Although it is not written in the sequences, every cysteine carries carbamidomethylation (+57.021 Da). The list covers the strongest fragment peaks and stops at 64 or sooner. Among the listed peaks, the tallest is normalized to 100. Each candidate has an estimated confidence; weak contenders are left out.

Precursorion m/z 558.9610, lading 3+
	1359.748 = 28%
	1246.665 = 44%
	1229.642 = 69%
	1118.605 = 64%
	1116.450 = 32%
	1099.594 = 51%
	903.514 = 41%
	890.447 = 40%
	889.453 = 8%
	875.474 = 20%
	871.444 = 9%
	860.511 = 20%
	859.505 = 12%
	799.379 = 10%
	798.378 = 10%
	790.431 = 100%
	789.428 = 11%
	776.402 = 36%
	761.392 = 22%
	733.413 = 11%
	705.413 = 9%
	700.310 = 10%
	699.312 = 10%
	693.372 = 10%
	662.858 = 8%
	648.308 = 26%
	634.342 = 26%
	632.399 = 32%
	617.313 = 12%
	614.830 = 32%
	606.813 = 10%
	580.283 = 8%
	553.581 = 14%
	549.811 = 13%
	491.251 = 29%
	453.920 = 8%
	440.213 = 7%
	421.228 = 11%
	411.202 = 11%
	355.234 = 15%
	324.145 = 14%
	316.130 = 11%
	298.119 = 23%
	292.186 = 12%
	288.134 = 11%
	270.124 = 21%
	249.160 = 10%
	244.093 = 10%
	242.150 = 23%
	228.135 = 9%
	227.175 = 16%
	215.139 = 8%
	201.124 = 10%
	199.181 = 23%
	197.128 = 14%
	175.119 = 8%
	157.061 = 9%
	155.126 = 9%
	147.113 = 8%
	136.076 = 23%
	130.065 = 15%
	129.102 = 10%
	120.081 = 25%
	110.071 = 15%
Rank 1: EWIQNTLGVNVEHK[+8.0142] - firm
Chemical formula: C68[13C]6H115N19[15N]2O23 | Theoretical neutral mass: 1673.8617 Da | Intensity explained: 46% | Cleavages seen: 10 of 13 | Protein match: Alkyldihydroxyacetonephosphate synthase, peroxisomal (AGPS, O00116) | Location: 130-143
Assigned peaks: 155.126 = y1; 292.186 = y2; 421.228 = y3; 634.342 = y5; 733.413 = y6; 790.431 = y7; 903.514 = y8; 1118.605 = y10; 1246.665 = y11; 1359.748 = y12; 453.920 = y12^3; 316.130 = b2; 617.313 = y5-NH3; 1229.642 = y11-NH3; 614.830 = y11-H2O^2; 298.119 = b2-H2O; 411.202 = b3-H2O; 288.134 = a2; 197.128 = int(TL-H2O); 215.139 = int(TL); 242.150 = int(IQ); 110.071 = imm H

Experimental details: This sample is of Homo sapiens origin. Experimental condition: strain: Jurkat T cells with heavy-labelled Raji B cells; material: PD-1-OST affinity-purified complexes from cell lysate; extract: Strep-Tactin affinity purification. Digest: trypsin. Mass spectrometer: Orbitrap Fusion Lumos. Processing: isotope clusters collapsed and converted to charge 1; other peaks left as measured.